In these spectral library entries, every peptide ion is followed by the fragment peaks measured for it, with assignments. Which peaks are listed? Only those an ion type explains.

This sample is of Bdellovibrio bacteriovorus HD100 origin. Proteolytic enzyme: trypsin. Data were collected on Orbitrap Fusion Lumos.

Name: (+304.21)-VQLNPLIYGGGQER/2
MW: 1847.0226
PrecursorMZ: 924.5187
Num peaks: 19
305.2134 19 intact tag
376.2875 39 a1
404.2823 74 b1
532.3391 50 b2
603.2835 21 y6
645.4223 29 b3
759.4668 86 b4
766.3474 27 y7
879.4307 23 y8
916.0031 39 prec-NH3^2
969.6065 19 b6
992.5164 12 y9
1072.5365 16 y10-NH3
1082.6896 20 b7
1089.5670 100 y10
1186.5892 12 y11-NH3
1203.6091 33 y11
1316.6947 30 y12
1444.7465 57 y13
P(correct): 99%

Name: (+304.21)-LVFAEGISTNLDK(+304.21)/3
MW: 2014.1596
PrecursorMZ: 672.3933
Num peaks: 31
201.0863 5 AE internal
201.1225 4 IS internal
216.0966 5 TN internal
240.1328 3 GIS-H2O internal
258.1082 5 AEG internal
258.1435 3 GIS internal
303.1288 4 STN internal
305.2130 12 intact tag
348.1532 3 FAE internal
390.3022 6 a1
418.2970 20 b1
451.3184 61 y1
517.3649 48 b2
566.3450 74 y2
636.4385 3 a3
664.4332 59 b3
679.4288 29 y3
735.4696 49 b4
776.4442 6 y4-NH3
793.4709 17 y4
836.5204 3 a5
864.5122 29 b5
877.4900 5 y5-NH3
894.5148 9 y5
921.5327 100 b6
964.5222 9 y6-NH3
981.5500 13 y6
1006.6232 6 a7
1034.6177 13 b7
1103.6407 3 b8-H2O
1121.6493 3 b8
P(correct): 99%

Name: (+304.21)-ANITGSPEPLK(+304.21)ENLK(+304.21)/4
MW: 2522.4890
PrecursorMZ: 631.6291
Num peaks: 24
211.1441 6 PL internal
227.1022 21 PE internal
305.2139 16 intact tag
376.2513 20 b1
451.3194 77 y1
483.9797 25 y7^3
490.2936 100 b2
562.3525 12 K(+304.21)E internal
564.4017 18 y2
575.3837 19 a3
603.3746 54 b3
620.3984 26 y5^2
678.4453 19 y3
704.4240 21 b4
716.9561 8 y7-NH3^2
725.4671 68 y7^2
761.4453 29 b5
772.4854 8 EPLK(+304.21) internal
807.4900 17 y4
820.4862 12 a6
830.4700 16 b6-H2O
838.5134 32 y9^2
848.4779 34 b6
910.5402 8 y11^2
P(correct): 99%